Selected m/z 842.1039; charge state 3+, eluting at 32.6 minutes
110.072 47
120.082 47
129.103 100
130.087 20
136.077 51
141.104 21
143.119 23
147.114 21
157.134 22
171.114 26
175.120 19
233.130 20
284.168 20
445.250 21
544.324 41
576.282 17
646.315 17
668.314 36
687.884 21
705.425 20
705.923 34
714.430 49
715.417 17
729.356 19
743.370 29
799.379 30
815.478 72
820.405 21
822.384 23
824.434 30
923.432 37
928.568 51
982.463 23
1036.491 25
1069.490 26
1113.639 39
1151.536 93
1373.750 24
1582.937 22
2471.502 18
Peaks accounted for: 175.120 y1 +R; 445.250 y4 +GVN; 544.324 y5 +V; 714.430 y7 +GI; 815.478 y8 +T; 928.568 y9 +L; 1113.639 y12 +GGA; 1373.750 y14 +PY; 668.314 b6; 923.432 b9 +PSA; 1036.491 b10 +L; 1151.536 b11 +D; 576.282 b11++; 982.463 b20-NH3++; 143.119 internal-GI-CO; 171.114 internal-GI; 110.072 imm(H); 136.077 imm(Y)
Candidates:
- VETHNSPSALDPYGGALTGIVGVNR (prob. 90%)
Mods: none; Precursor error: +7.2 ppm; Matched intensity: 54%; Backbone bonds with an ion: 11 of 24; Protein: Phosphoribosylformylglycinamidine synthase subunit PurL (purL, A0A4P6HMW7); Residues the ladder does not order: V1-S6, P7-A9, P12-Y13, G14-A16, G19-I20, G22-N24

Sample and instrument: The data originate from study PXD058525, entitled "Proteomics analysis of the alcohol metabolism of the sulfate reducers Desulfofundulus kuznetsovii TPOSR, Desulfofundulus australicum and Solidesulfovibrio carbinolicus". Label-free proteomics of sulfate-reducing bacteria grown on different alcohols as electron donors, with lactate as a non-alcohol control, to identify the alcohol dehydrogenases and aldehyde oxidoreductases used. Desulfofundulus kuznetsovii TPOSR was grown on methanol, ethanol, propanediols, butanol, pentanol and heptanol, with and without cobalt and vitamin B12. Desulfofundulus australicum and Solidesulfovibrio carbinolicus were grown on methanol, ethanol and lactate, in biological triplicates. Experimental condition: material: cells; genotype: wild type; treatment: electron donor: methanol; dose: 20 mM; medium: sulfate basal medium with cobalt and vitamin B12; time: mid-exponential phase. Protease: trypsin. For these measurements the instrument was Orbitrap Exploris 480 and fragmentation was done by HCD.